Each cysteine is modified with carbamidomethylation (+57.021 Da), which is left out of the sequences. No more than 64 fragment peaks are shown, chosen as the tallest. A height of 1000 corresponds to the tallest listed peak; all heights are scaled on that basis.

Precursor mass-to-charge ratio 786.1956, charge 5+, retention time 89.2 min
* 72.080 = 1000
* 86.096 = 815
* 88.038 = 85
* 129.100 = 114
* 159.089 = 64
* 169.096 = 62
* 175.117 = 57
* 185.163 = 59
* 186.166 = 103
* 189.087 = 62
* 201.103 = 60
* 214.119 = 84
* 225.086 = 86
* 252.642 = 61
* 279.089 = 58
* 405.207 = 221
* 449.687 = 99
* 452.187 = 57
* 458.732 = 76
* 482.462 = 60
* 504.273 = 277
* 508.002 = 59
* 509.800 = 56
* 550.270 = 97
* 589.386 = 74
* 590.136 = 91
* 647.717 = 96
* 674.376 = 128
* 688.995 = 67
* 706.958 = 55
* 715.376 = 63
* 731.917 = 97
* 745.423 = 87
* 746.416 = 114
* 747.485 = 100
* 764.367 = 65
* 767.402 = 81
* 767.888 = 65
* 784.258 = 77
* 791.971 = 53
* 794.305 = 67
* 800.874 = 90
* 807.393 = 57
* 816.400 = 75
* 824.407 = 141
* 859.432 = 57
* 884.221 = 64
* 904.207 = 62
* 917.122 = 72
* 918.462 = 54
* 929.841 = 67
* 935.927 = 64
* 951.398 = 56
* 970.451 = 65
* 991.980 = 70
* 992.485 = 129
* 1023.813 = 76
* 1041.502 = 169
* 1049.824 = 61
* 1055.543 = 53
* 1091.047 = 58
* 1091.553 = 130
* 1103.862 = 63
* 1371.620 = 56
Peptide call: DTVYDAVK[Carbamyl]SMTHHNVGALVVVNSEEDKSIAGIVTER
Estimated probability: 30%
Matched peaks:
* 72.080 = 1000 V immonium
* 86.096 = 815 L/I immonium
* 88.038 = 85 a1
* 129.100 = 114 unassigned
* 159.089 = 64 unassigned
* 169.096 = 62 unassigned
* 175.117 = 57 y1
* 185.163 = 59 unassigned
* 186.166 = 103 unassigned
* 189.087 = 62 a2
* 201.103 = 60 unassigned
* 214.119 = 84 int(NV)
* 225.086 = 86 unassigned
* 252.642 = 61 y4^2
* 279.089 = 58 unassigned
* 405.207 = 221 y3
* 449.687 = 99 unassigned
* 452.187 = 57 unassigned
* 458.732 = 76 unassigned
* 482.462 = 60 unassigned
* 504.273 = 277 y4
* 508.002 = 59 unassigned
* 509.800 = 56 unassigned
* 550.270 = 97 unassigned
* 589.386 = 74 unassigned
* 590.136 = 91 unassigned
* 647.717 = 96 unassigned
* 674.376 = 128 y6
* 688.995 = 67 unassigned
* 706.958 = 55 unassigned
* 715.376 = 63 y13-17^2
* 731.917 = 97 unassigned
* 745.423 = 87 y7
* 746.416 = 114 unassigned
* 747.485 = 100 unassigned
* 764.367 = 65 unassigned
* 767.402 = 81 y14^2
* 767.888 = 65 unassigned
* 784.258 = 77 unassigned
* 791.971 = 53 unassigned
* 794.305 = 67 unassigned
* 800.874 = 90 unassigned
* 807.393 = 57 unassigned
* 816.400 = 75 unassigned
* 824.407 = 141 y15^2
* 859.432 = 57 unassigned
* 884.221 = 64 unassigned
* 904.207 = 62 unassigned
* 917.122 = 72 unassigned
* 918.462 = 54 unassigned
* 929.841 = 67 unassigned
* 935.927 = 64 unassigned
* 951.398 = 56 unassigned
* 970.451 = 65 unassigned
* 991.980 = 70 b18^2
* 992.485 = 129 b18^2 isotope
* 1023.813 = 76 b28^3
* 1041.502 = 169 b19^2
* 1049.824 = 61 unassigned
* 1055.543 = 53 unassigned
* 1091.047 = 58 b20^2
* 1091.553 = 130 b20^2 isotope
* 1103.862 = 63 unassigned
* 1371.620 = 56 unassigned

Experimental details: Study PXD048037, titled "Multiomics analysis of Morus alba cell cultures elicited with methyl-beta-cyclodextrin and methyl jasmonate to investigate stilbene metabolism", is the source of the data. Sample species: Morus alba. Conditions of this sample: material: suspension culture cells; extract: total protein, phenol extraction, tryptic digest. The proteins had been digested by trypsin. The measurements used 6550 iFunnel Q-TOF LC/MS as the mass spectrometer and CID for fragmentation.